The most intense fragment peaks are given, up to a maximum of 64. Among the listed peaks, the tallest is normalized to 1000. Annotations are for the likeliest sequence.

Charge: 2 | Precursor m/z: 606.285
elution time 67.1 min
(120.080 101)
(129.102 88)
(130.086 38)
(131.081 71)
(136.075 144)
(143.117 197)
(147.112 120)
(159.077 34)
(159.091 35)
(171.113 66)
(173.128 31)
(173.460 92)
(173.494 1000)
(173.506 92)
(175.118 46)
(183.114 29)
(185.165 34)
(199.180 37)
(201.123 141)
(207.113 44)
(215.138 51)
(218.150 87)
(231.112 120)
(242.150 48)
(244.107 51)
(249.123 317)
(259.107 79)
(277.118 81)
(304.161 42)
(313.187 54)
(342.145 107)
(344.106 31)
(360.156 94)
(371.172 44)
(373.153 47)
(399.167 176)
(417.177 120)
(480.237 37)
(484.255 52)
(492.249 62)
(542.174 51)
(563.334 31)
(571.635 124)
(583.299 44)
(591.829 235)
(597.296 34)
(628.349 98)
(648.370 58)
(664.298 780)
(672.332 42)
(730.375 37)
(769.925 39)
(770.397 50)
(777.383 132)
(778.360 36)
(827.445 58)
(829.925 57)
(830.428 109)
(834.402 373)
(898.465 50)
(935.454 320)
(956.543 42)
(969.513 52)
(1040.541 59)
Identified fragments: {"147.112": "y1", "218.150": "y2", "492.249": "y4", "664.298": "y6", "777.383": "y7", "834.402": "y8", "935.454": "y9", "277.118": "b2", "129.102": "y1-H2O", "130.086": "y1-NH3", "201.123": "y2-NH3", "259.107": "b2-H2O", "360.156": "b3-H2O", "417.177": "b4-H2O", "249.123": "a2", "131.081": "int(TG-CO)", "143.117": "int(GL-CO)", "159.077": "int(TG)", "171.113": "int(GL)", "120.080": "imm(F)"}
Best hit: EFTGLGN[Deamidated]C[Carboxymethyl]LAK (98%)
Mods: deamidation on N7 and carboxymethylation on C8; Elemental formula: C52H82N12O19S; Calculated monoisotopic mass: 1210.5540 Da; Share of listed intensity explained: 47%; Bonds covered: 7 of 10; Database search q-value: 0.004; From protein: ADP/ATP translocase (SLC25A4, A0A4X1VRN7); Location: 153-163; Organism: Sus scrofa; Measured neutral mass: 1210.555 Da

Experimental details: The biological material was derived from Sus scrofa. Enzyme: trypsin. Instrument used: Orbitrap Fusion.